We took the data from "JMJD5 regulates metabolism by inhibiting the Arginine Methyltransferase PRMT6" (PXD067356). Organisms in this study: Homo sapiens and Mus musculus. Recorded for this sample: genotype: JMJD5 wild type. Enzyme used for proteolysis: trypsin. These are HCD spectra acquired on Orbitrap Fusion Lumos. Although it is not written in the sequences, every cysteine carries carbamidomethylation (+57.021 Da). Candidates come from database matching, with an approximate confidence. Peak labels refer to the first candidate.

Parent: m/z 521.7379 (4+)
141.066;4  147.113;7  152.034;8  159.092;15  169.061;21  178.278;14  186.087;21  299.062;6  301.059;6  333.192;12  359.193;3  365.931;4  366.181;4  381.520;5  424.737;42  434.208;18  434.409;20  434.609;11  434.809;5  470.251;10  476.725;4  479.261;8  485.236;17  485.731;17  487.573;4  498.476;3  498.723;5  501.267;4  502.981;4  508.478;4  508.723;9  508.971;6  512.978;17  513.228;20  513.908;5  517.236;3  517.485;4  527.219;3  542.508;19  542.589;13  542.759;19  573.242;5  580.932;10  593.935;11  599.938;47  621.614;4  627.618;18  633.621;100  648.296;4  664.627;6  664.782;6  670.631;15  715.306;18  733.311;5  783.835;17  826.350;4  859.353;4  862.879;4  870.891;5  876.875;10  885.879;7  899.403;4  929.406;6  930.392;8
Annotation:
| m/z | ion |
|---|---|
| 147.113 | y1+ +K |
| 333.192 | y2+ +W |
| 470.251 | y3+ +H |
| 485.236 | y8++ |
| 648.296 | y12++ |
| 542.589 | y15+++ +SSR |
| 870.891 | y16++ +N[+0.9840] |
| 580.932 | y16+++ |
| 899.403 | y17++ +G |
| 599.938 | y17+++ |
| 633.621 | y18+++ +T |
| 186.087 | b2+ +GQ |
| 476.725 | y8-NH3++ |
| 169.061 | b2-NH3+ |
| 517.236 | precursor-H2O++++ |
| 517.485 | precursor-NH3++++ |
| 159.092 | immonium W |
Candidate: GQTGN[+0.9840]SSRGPGDGGNRDHWK - 0.75 / GQTGNSSR[+0.9840]GPGDGGNRDHWK - 0.10 / another sequence or form - 0.15
Measured neutral mass: 2082.922 Da